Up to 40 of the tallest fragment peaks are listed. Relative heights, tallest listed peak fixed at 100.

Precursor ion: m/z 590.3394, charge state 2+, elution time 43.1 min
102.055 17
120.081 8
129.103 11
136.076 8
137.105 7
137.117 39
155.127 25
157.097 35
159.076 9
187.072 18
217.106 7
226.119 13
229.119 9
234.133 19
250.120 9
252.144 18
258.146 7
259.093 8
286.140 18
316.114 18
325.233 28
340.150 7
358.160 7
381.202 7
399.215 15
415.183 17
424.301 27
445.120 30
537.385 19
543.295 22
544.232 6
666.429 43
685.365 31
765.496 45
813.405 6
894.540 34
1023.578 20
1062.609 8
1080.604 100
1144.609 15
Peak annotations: 155.127 y1 +K(+8), 325.233 y3 +GI, 424.301 y4 +V, 537.385 y5 +I, 666.429 y6 +E, 765.496 y7 +V, 894.540 y8 +E, 1023.578 y9 +E, 1080.604 y10 +G, 157.097 b2 +VG, 286.140 b3 +E, 415.183 b4 +E, 137.117 y1-H2O, 129.103 a2, 258.146 a3, 159.076 internal GE-CO, 187.072 internal GE, 229.119 internal EV, 259.093 internal EE, 316.114 internal GEE, 340.150 internal EEV-H2O, 358.160 internal EEV, 102.055 immonium E
Rank 1: VGEEVEIVGIK(+8), 0.99
Elemental formula: C46[13C]6H90N10[15N]2O18
Precursor mass error: +0.4 ppm
Matched intensity: 71%
Cleavages seen: 9 of 10
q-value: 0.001
Protein match: Elongation factor Tu (tufA, P0A6N3)
Protein positions: 239-249
Neutral mass: 1178.664 Da
Order not fixed by the main ion series: G9-I10

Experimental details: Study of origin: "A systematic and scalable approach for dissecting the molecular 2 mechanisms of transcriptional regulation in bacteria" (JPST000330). Species: Escherichia coli. The enzyme used for digestion was trypsin. Acquisition: HCD on LTQ Orbitrap Elite.